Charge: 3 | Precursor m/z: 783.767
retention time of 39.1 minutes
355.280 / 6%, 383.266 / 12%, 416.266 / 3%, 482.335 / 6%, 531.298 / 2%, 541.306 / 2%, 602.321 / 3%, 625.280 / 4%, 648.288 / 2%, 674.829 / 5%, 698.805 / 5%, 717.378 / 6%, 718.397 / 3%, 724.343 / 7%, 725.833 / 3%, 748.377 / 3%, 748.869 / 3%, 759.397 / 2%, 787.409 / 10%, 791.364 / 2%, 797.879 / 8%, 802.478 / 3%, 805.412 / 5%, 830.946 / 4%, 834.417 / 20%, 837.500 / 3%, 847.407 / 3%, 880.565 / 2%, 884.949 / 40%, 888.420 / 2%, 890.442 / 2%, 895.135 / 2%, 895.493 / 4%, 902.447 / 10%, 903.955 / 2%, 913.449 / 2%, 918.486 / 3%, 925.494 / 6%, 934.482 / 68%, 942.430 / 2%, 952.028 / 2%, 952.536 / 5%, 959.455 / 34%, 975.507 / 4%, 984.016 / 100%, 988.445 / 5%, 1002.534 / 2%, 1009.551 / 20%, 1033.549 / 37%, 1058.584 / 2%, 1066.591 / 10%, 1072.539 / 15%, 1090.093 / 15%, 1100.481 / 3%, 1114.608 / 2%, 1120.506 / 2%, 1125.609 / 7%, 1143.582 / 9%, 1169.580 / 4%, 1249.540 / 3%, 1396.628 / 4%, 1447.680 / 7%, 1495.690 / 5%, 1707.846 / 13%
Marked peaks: 952.54 y8, 1009.55 y9, 1169.58 y10, 834.42 y15++, 884.95 y16++, 934.48 y17++, 984.02 y18++, 1033.55 y19++, 1090.09 y20++, 1125.61 y21++, 383.27 b4, 482.34 b5, 975.51 y18-NH3++
Peptide candidates:
1. VALVVVTGDRGLC(+57.02)GGFNNFIIK (prob. 99%)
PTMs: carbamidomethylation on C13; Chemical formula: C106H173N29O29S; Monoisotopic mass: 2348.2675 Da; Backbone bonds with an ion: 10 of 21; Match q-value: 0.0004; Residues whose order the peaks leave open: G8-L12, G15-K22
Probable co-eluting peptide: VQLAETYLSQAALGDANADAIGR, 3+, precursor 783.07. Ions: 416.27 y4, 787.41 y8, 805.41 b7, 959.46 y10, 1072.54 y11, 1143.58 y12

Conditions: organism=Arabidopsis thaliana. Sample details: strain: Col-0; time: 2.5 weeks growth; medium: soil, 16 hour photoperiod. Protein digestion was performed with trypsin. Instrument for these spectra: Q Exactive.